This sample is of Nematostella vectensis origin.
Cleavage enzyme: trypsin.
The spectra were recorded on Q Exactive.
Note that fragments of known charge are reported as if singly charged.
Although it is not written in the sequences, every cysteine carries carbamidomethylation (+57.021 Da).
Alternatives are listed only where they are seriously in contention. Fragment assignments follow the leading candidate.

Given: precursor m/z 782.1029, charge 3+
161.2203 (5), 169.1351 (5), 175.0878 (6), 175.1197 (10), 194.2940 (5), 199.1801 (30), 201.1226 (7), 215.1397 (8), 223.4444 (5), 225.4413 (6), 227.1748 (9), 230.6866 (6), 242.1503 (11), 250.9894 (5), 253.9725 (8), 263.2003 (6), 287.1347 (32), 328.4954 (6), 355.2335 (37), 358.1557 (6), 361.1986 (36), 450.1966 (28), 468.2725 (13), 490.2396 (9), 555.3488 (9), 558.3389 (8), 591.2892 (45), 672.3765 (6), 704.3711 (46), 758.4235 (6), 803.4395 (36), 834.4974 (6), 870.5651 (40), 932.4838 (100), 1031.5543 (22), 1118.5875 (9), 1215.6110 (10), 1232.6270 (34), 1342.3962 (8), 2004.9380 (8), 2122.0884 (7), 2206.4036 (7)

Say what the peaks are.
y1+ at 175.1197, a2+ at 199.1801, internal-LS at 201.1226, internal-LT at 215.1397, b2+ at 227.1748, internal-IQ at 242.1503, b3+ at 355.2335, y2+ at 361.1986, y3+ at 490.2396, b5+ at 555.3488, y4+ at 591.2892, internal-PSLFIN at 672.3765, y5+ at 704.3711, y6+ at 803.4395, b8-H2O+ at 834.4974, y7+ at 932.4838, y8+ at 1031.5543, y9+ at 1118.5875, y10-NH3+ at 1215.6110, y10+ at 1232.6270

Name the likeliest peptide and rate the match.
IIQLSPSLFINSVEVLTEWR (0.99)